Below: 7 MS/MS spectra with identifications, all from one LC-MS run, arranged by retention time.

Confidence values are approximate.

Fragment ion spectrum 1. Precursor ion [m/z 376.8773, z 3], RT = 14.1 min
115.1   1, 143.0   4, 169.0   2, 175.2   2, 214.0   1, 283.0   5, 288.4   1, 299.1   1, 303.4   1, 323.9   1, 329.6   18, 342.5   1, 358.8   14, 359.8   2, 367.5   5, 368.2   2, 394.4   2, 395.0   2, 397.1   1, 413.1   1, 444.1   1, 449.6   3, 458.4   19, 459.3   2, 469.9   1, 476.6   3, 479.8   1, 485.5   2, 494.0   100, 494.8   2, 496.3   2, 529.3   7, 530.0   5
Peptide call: AAAQAAAEAAKR, 0.99
Molecular formula: C46H81N17O16; Mass error: +4.7 ppm; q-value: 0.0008; Protein match: Nuclear migration protein nudC (Tb07.5F10.150, Q57UQ9); Protein's organism: Trypanosoma brucei
Ion assignments: 143.0 -> b2+, 329.6 -> y10+++, 358.8 -> y7++, 394.4 -> y8++, 458.4 -> y9++, 494.0 -> y10++, 529.3 -> y11++

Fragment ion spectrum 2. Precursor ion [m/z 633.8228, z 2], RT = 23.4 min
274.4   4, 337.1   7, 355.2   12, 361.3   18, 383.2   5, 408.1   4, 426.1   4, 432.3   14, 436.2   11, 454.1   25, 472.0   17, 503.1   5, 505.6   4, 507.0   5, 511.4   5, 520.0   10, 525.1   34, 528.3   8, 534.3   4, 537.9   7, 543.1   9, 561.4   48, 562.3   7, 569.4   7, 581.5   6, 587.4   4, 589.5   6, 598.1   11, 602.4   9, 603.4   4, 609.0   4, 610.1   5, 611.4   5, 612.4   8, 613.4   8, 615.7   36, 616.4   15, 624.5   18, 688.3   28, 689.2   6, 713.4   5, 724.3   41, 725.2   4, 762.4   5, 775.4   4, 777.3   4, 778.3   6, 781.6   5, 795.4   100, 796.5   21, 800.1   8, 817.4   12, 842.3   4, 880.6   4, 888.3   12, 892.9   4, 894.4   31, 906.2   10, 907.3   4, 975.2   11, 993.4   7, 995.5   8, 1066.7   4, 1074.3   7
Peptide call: EAATVAYEASVR, 0.99
Molecular formula: C54H87N15O20; Mass error: +4.6 ppm; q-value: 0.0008; Protein match: Trypanosoma glutamic acid/alanine-rich protein domain-containing protein (Tb05.45E22.280, Q57Z47); Protein's organism: Trypanosoma brucei
Ion assignments: 274.4 -> y2+, 355.2 -> b4-H2O+, 361.3 -> y3+, 432.3 -> y4+, 454.1 -> b5-H2O+, 472.0 -> b5+, 543.1 -> b6+, 561.4 -> y5+, 562.3 -> y5+ iso1, 569.4 -> y11++, 688.3 -> b7-H2O+, 689.2 -> b7-H2O+ iso1, 724.3 -> y6+, 725.2 -> y6+ iso1, 777.3 -> y7-H2O+, 778.3 -> y7-NH3+, 795.4 -> y7+, 796.5 -> y7+ iso1, 817.4 -> b8-H2O+, 888.3 -> b9-H2O+, 894.4 -> y8+, 906.2 -> b9+, 907.3 -> b9+ iso1, 993.4 -> b10+, 995.5 -> y9+

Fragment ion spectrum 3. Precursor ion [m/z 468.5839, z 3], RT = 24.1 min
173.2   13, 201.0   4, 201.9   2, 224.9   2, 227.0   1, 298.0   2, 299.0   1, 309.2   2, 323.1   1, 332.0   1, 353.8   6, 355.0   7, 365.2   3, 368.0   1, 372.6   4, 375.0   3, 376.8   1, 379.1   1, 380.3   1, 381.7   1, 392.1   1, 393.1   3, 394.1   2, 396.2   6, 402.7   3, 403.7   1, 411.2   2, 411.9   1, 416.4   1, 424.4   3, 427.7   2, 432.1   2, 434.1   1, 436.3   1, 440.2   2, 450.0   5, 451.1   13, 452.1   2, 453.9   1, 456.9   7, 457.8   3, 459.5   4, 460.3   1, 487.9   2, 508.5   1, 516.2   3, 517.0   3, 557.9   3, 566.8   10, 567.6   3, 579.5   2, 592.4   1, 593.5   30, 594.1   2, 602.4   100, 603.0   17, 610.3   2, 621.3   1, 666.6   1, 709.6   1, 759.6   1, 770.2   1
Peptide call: SIATGTNPIDMKR, 0.99
Molecular formula: C58H102N18O20S; Mass error: +4.3 ppm; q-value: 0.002; Protein match: Chaperonin HSP60, mitochondrial (HSP60, Q37683); Protein's organism: Trypanosoma brucei
Ion assignments: 173.2 -> a2+, 201.0 -> b2+, 516.2 -> y9++, 566.8 -> y10++, 593.5 -> y11-H2O++, 602.4 -> y11++

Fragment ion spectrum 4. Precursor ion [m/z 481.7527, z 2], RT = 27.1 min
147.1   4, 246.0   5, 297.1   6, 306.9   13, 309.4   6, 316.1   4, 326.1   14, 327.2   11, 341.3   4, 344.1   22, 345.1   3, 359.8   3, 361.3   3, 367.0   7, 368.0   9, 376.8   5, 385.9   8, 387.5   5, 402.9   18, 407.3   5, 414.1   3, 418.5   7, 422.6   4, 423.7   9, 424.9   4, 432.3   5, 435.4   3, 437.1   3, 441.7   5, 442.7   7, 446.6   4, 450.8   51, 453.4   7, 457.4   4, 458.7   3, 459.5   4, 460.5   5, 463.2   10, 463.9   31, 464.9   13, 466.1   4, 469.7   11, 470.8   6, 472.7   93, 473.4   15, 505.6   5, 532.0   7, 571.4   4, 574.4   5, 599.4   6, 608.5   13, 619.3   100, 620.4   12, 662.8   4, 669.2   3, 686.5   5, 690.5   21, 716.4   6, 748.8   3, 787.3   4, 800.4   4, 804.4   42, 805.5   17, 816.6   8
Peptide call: GTNAPDFLK, 0.99
Molecular formula: C43H67N11O14; Mass error: +4.1 ppm; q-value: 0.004
Ion assignments: 147.1 -> y1+, 316.1 -> a4+, 326.1 -> b4-H2O+, 344.1 -> b4+, 402.9 -> y7++, 407.3 -> y3+, 472.7 -> prec-H2O++, 619.3 -> y5+, 620.4 -> y5+ iso1, 690.5 -> y6+, 787.3 -> y7-NH3+, 804.4 -> y7+, 805.5 -> y7+ iso1

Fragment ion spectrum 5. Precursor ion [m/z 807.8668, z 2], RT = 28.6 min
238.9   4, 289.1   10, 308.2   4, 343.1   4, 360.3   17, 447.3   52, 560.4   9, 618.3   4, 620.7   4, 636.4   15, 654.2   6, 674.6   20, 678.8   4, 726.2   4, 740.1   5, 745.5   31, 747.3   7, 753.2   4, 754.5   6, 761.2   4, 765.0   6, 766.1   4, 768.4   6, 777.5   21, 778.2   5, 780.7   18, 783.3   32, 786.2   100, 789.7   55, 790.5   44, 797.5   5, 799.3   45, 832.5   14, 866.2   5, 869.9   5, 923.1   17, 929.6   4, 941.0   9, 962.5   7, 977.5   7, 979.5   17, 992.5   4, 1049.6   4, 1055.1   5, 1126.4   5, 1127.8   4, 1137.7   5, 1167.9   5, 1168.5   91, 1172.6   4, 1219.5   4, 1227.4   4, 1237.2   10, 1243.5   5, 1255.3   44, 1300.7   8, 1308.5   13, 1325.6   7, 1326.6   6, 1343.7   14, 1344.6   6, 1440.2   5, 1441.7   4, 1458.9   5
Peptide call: [Acetyl]-SSSTC[Carbamidomethyl]AFSANLSANR, 0.99
Molecular formula: C64H103N21O26S; Mass error: +5.4 ppm; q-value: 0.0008; Protein match: ribose-phosphate diphosphokinase (Tb10.6k15.0970, Q38A32); Protein's organism: Trypanosoma brucei
Ion assignments: 289.1 -> y2+, 360.3 -> y3+, 447.3 -> y4+, 560.4 -> y5+, 618.3 -> b6-H2O+, 636.4 -> b6+, 674.6 -> y6+, 745.5 -> y7+, 783.3 -> b7+, 799.3 -> prec-H2O++, 832.5 -> y8+, 962.5 -> y9-NH3+, 979.5 -> y9+, 1168.5 -> b11+, 1308.5 -> b13-H2O+, 1326.6 -> b13+

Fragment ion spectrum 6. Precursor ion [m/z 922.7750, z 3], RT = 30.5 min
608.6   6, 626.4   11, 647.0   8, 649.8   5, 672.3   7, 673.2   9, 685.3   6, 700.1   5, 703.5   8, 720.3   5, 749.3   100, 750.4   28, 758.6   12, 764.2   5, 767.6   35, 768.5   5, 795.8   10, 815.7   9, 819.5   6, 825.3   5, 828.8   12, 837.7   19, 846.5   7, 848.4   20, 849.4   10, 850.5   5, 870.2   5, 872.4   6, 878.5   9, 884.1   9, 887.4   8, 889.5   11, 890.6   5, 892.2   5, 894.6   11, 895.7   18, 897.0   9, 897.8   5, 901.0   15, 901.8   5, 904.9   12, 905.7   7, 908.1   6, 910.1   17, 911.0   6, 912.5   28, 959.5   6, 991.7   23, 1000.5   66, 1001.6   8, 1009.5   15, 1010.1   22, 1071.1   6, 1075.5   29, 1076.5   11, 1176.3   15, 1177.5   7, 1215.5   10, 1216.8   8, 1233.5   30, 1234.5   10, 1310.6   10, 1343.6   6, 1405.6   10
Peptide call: VREQLSTM[Oxidation]TDDLQGTYYPLSGM[Oxidation]TK, 0.90
Molecular formula: C117H188N30O43S2; Mass error: +5.2 ppm; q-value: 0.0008
Ion assignments: 626.4 -> b5+, 647.0 -> b11++, 703.5 -> b12++, 749.3 -> y7+, 750.4 -> y7+ iso1, 767.6 -> b13++, 795.8 -> b14++ or y14++, 846.5 -> b15++, 894.6 -> y16-H2O++ or y8-H2O+, 912.5 -> y8+, 1000.5 -> b17-H2O++, 1009.5 -> b17++, 1071.1 -> y19++, 1075.5 -> y9+, 1076.5 -> y9+ iso1, 1215.5 -> y11-H2O+, 1233.5 -> y11+, 1234.5 -> y11+ iso1, 1310.6 -> b23++, 1405.6 -> b12+

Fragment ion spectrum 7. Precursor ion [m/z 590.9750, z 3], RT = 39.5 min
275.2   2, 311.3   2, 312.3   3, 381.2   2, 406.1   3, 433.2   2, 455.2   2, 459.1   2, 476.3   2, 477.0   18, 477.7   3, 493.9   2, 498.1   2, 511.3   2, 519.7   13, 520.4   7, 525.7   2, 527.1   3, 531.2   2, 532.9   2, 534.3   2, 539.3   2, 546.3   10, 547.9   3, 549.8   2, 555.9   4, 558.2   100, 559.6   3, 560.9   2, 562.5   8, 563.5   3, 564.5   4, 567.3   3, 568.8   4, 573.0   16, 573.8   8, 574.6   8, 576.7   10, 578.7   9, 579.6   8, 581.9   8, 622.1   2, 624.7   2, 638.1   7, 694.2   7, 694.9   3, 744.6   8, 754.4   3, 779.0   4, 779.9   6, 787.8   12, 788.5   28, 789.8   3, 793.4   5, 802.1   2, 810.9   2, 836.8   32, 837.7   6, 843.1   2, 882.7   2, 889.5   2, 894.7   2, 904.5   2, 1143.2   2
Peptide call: VPSTLMQFLMHNQPK, 0.90
Molecular formula: C79H127N21O21S2; Mass error: +4.2 ppm; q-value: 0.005; Protein match: fructose-bisphosphatase (Tb09.211.0540, Q38EA4); Protein's organism: Trypanosoma brucei
Ion assignments: 312.3 -> y5++, 519.7 -> y13-H2O+++, 558.2 -> y14+++, 744.6 -> y12++, 754.4 -> y6+, 787.8 -> y13++, 836.8 -> y14++, 904.5 -> b8+

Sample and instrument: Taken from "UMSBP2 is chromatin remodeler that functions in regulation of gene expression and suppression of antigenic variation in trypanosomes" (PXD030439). The analysed material came from Trypanosoma brucei. The study examines whether the Trypanosoma brucei zinc-finger protein UMSBP2 acts as a chromatin remodeler. Proteins binding UMSBP2 were captured from cell lysate on an affinity column carrying UMSBP2, eluted with high salt, separated by SDS-PAGE, and gel bands were identified by LC-MS/MS. Conditions of this sample: material: cell lysate; treatment: affinity pull-down with TbUMSBP2 bait; extract: high-salt eluate, SDS-PAGE gel band, tryptic digest. The digestion used trypsin. Fragmentation: CID; instrument: LTQ Orbitrap. Fragment masses are of low resolution, good to about 0.5 m/z.